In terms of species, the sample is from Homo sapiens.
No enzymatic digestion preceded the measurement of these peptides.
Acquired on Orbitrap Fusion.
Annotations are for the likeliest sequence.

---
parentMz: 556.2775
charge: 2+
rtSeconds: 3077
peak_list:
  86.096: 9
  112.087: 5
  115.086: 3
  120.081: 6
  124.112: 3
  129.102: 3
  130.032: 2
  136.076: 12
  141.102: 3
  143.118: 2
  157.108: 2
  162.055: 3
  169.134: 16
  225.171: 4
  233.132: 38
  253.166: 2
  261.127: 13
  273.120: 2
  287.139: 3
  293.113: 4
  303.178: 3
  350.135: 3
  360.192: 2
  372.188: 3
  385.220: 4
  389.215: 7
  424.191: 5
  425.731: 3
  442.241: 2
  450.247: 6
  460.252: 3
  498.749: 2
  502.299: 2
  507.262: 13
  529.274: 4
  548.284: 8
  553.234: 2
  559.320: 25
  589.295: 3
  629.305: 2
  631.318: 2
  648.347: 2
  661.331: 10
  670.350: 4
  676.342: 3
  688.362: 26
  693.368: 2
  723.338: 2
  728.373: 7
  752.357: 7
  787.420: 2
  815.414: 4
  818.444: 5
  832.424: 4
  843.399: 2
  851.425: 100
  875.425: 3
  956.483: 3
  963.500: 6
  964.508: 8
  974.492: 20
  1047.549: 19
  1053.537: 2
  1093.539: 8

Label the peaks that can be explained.
86.096 immonium L/I
112.087 immonium R-NH3
136.076 immonium Y
233.132 a2
261.127 b2
293.113 internal-YE
350.135 internal-YEG
360.192 b3-CH4SO
372.188 y3-NH3
385.220 internal-IRD
389.215 y3
424.191 b3
442.241 internal-GIRD
502.299 y4
553.234 b4
559.320 y5
670.350 y6-H2O
688.362 y6
723.338 b6
851.425 y7
964.508 y8

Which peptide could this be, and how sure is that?
  M[+15.9949]IYEGIRDV [0.99]

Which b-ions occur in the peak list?
b2, b3, b4 and b6.

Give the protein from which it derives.
Serine hydrolase BPHL (BPHL, Q86WA6), residues 174 to 182.